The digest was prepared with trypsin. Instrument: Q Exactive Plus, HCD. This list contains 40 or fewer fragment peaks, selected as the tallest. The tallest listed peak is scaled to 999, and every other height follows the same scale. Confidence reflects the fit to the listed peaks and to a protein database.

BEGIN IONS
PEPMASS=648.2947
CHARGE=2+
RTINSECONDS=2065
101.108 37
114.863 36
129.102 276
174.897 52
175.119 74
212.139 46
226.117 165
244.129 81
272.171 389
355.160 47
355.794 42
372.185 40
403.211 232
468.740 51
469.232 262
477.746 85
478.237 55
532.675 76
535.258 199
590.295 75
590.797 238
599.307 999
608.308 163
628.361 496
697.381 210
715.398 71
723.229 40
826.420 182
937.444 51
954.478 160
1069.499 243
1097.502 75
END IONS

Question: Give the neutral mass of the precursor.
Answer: Mass (neutral) 1294.575 Da, computed as (m/z − 1.00728) × 2.

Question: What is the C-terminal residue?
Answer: Arginine, written R.

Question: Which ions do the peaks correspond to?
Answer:
175.119,y1 +R
272.171,y2 +P
403.211,y3 +M
628.361,y5 +PK
244.129,b2 +KD
372.185,b3 +Q
697.381,y6-H3PO4
826.420,y7-H3PO4
954.478,y8-H3PO4
477.746,y8-H3PO4 2+
1069.499,y9-H3PO4
535.258,y9-H3PO4 2+
226.117,b2-H2O
355.160,b3-NH3
101.108,a1
599.307,precursor-H3PO4 2+

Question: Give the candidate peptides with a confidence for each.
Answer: KDQES[+79.9663]PKMPR
Assignment confidence: 0.99
Other contenders: n/a